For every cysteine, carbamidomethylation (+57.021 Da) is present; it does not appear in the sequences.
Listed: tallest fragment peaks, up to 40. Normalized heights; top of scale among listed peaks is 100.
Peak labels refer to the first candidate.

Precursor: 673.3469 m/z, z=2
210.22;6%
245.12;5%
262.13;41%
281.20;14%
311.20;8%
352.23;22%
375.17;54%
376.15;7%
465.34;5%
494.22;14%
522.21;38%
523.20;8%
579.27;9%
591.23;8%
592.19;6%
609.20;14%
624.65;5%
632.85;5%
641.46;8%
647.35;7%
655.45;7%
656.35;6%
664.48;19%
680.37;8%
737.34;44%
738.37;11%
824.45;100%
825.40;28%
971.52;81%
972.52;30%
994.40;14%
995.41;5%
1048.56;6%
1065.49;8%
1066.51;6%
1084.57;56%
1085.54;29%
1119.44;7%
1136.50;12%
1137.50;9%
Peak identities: y2 (210.22), y3 (281.20), y4 (352.23), y5 (465.34), y6 (579.27), y7 (680.37), y8 (737.34), y9 (824.45), y10 (971.52), y11 (1084.57), b2 (262.13), b3 (375.17), b4 (522.21), b5 (609.20), b9 (994.40), b10 (1065.49), b11 (1136.50), b2-NH3 (245.12), b5-H2O (591.23), b10-NH3 (1048.56), b11-NH3 (1119.44), a4 (494.22), parent-H2O^2 (664.48), b3 isotope (376.15), b4 isotope (523.20), y8 isotope (738.37), y9 isotope (825.40), y10 isotope (972.52), b9 isotope (995.41), y11 isotope (1085.54), b11 isotope (1137.50)
What it could be:
* NM[+15.9949]LFSGTNIAAGK[+6.0201] (99%)
Mods: oxidation on M2 and a heavy SILAC label on K13 | Chemical formula: C51[13C]6H94N16O19S | Calculated monoisotopic mass: 1344.6803 Da | Precursor mass error: -0.8 ppm | Bonds covered: 10 of 12 | Measured neutral mass: 1344.679 Da | Order not shown by the fragments: N1-M2, G12-K13

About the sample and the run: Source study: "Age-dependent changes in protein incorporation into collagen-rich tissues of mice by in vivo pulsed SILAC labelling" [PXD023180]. Derived from Mus musculus. Male mice were fed a heavy-lysine SILAC diet for 3-week pulses at different ages (weaning to 7 weeks, with or without a 3-week light chase; 12–15 weeks; 42–45 weeks). The study measured new protein incorporation into cartilage, bone, skin and plasma to follow proteome turnover during skeletal growth and ageing. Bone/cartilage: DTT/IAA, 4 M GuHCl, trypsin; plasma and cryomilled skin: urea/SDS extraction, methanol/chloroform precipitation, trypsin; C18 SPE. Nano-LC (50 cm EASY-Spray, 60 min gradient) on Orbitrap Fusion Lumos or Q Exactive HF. Conditions of this sample: treatment: pulsed SILAC heavy lysine diet. Digestion: trypsin. Fragmented by CID. MS2 resolution: low (0.5 m/z tolerance).